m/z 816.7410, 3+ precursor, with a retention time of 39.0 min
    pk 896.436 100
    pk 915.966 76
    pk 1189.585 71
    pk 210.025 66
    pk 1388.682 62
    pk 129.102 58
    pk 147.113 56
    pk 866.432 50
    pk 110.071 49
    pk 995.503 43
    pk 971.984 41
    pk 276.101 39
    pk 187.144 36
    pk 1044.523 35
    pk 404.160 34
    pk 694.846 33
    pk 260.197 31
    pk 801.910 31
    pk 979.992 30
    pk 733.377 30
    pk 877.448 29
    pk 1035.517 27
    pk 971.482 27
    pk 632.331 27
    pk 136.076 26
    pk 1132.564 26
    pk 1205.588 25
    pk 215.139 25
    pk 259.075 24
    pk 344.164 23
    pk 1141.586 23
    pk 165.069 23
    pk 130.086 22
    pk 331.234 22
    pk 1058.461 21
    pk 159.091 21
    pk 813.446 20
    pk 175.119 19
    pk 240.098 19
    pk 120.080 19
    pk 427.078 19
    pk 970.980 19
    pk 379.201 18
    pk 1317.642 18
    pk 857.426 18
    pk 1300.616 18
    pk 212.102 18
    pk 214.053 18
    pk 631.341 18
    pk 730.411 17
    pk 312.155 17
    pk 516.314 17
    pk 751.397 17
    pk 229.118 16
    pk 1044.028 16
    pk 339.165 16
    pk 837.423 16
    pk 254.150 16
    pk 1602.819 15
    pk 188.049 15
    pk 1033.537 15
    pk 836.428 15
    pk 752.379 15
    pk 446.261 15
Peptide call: LTM[Oxidation]QQVETIAQGHVYTGEDALK
Match probability: 99%
Competing matches: none close
Modified residues: oxidation on M3 | Elemental formula: C105H170N28O37S | Monoisotopic mass: 2447.2002 Da | Mass error: +0.4 ppm | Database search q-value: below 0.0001 | Precursor neutral mass: 2447.201 Da
Peak labels: 896.436 -> y(8)+; 915.966 -> y(17)++; 1189.585 -> y(11)+; 1388.682 -> y(13)+; 129.102 -> y(1)-H2O+; 147.113 -> y(1)+; 866.432 -> y(16)++; 110.071 -> H immonium; 995.503 -> y(9)+; 971.984 -> y(18)-NH3++ iso1; 276.101 -> internal M[Oxidation]Q; 187.144 -> a(2)+; 1044.523 -> y(19)++ iso1; 404.160 -> internal M[Oxidation]QQ; 694.846 -> y(13)++; 260.197 -> y(2)+; 801.910 -> y(15)++; 979.992 -> y(18)++; 733.377 -> y(7)+; 1035.517 -> y(19)-NH3++; 971.482 -> y(18)-NH3++; 632.331 -> y(6)+; 136.076 -> Y immonium; 1132.564 -> y(10)+; 215.139 -> b(2)+; 344.164 -> b(3)-H2O+; 130.086 -> y(1)-NH3+; 331.234 -> y(3)+; 1317.642 -> y(12)+; 857.426 -> y(16)-H2O++; 1300.616 -> y(12)-NH3+; 229.118 -> internal VE; 1044.028 -> y(19)++; 1602.819 -> y(15)+; 446.261 -> y(4)+

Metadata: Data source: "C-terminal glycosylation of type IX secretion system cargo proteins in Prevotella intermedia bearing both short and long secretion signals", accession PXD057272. Taxon: Prevotella intermedia ATCC 25611 = DSM 20706. Enzymatic digestion was performed using trypsin. Acquisition instrument: Orbitrap Fusion Lumos.